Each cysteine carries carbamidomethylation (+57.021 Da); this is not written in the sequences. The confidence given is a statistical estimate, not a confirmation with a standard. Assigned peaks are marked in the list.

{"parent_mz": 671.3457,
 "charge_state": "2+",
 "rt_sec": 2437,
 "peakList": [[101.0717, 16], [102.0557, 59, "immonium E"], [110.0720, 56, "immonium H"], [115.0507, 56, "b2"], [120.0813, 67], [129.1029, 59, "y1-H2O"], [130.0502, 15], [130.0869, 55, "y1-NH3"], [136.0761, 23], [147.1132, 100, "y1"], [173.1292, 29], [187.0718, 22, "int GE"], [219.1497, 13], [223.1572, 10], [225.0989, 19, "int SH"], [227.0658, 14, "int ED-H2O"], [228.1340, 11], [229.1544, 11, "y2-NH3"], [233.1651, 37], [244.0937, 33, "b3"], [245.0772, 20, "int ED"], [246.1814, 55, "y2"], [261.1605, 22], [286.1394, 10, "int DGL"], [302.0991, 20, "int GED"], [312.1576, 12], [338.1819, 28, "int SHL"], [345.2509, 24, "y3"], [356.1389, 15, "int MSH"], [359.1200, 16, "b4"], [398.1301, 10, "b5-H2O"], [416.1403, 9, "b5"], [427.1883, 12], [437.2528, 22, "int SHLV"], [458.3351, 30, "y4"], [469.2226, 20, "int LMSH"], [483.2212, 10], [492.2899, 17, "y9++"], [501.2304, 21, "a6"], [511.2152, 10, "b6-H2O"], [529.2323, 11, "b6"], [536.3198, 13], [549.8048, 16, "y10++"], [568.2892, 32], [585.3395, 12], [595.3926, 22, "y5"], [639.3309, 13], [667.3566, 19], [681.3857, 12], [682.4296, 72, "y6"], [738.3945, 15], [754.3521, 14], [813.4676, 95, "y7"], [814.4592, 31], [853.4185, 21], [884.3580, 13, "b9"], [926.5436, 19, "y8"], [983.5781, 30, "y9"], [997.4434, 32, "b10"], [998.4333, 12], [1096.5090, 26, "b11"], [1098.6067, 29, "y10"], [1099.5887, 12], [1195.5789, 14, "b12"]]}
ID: GGEDGLMSHLVVK [99%]
Formula: C57H96N16O19S | Monoisotopic mass: 1340.6758 Da | Intensity explained: 71% | From protein: Thioredoxin reductase (FUG_LOCUS258036, A0A4E9DI83) | Organism: Gibberella zeae | Measured neutral mass: 1340.677 Da

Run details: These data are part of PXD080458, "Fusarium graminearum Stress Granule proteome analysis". The origin of the sample is Fusarium graminearum. Sample conditions: extract: stress granule-enriched fraction. Protease: trypsin. Spectrometer: Q Exactive.